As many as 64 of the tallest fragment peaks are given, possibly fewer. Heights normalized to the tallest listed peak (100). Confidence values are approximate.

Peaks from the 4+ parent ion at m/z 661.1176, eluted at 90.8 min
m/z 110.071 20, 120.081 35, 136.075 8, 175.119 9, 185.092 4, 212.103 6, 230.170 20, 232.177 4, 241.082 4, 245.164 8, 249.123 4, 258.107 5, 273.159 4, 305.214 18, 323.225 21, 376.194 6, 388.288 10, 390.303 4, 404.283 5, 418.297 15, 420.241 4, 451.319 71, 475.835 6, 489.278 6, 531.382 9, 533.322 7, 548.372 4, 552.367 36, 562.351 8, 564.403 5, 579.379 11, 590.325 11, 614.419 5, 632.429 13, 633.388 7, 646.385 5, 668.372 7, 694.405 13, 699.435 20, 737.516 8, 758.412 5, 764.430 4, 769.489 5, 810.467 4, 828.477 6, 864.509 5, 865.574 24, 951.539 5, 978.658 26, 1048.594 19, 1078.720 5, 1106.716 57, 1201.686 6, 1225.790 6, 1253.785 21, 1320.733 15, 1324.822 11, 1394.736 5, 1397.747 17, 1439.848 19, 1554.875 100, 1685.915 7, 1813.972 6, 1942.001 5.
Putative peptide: (tmtpro)-K(tmtpro)QIQFADDMQEFTK(tmtpro) (near certain, 99%)
Protein match: S-adenosylhomocysteine hydrolase-like protein 1 (Ahcyl1, Q80SW1)
Neutral mass: 2640.441 Da
Fragment assignments:
120.081	Imm-F
249.123	internal FT
258.107	internal QE
305.214	tag ion
451.319	y_1
552.367	y_2
699.435	y_3
737.516	b_1
810.467	y_4-H2O
828.477	y_4
865.574	b_2
978.658	b_3
1078.720	a_4
1106.716	b_4
1225.790	a_5
1253.785	b_5
1324.822	b_6
1439.848	b_7
1554.875	b_8
1685.915	b_9
1813.972	b_10

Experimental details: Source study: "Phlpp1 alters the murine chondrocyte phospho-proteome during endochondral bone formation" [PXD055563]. The sample originates from Mus musculus. Sample conditions: material: chondrocytes; extract: total protein (unenriched); fraction: 09. The digestion used trypsin. The mass spectrometer was Orbitrap Fusion Lumos.